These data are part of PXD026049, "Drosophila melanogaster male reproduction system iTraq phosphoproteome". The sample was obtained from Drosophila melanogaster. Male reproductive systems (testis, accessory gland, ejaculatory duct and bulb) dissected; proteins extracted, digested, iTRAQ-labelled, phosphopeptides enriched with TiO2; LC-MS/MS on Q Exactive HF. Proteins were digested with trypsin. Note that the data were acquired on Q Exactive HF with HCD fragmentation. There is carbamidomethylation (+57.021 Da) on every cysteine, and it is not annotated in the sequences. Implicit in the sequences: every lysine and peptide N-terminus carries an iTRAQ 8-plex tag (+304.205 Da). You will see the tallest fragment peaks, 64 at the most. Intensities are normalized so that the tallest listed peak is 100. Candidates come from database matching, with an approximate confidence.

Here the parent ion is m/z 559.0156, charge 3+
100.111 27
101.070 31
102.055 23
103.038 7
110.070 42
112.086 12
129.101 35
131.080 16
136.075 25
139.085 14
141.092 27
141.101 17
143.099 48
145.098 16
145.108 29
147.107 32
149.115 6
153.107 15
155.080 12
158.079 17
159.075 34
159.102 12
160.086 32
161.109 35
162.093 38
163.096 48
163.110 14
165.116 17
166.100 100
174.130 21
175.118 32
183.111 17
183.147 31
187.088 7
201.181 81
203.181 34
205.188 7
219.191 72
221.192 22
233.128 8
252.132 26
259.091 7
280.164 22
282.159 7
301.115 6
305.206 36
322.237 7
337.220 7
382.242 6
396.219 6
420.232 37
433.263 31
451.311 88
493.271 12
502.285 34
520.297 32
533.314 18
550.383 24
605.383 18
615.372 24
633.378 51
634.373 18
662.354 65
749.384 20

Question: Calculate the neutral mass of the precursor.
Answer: With 1.00728 as the proton mass, (m/z − 1.00728) × 3 = 1674.025 Da.

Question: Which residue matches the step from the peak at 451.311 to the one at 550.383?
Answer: Taking the difference yields 99.072, in agreement with valine (V), residue mass 99.068.

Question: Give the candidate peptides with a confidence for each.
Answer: QSLPPGLQVK [98%]

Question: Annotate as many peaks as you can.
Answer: y1 451.311; y2 550.383; b1 433.263; b2 520.297; b3 633.378; b2-H2O 502.285; b3-H2O 615.372; a3 605.383; immonium Q 101.070; cleaved tag 305.206

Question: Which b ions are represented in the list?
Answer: b1, b2 and b3.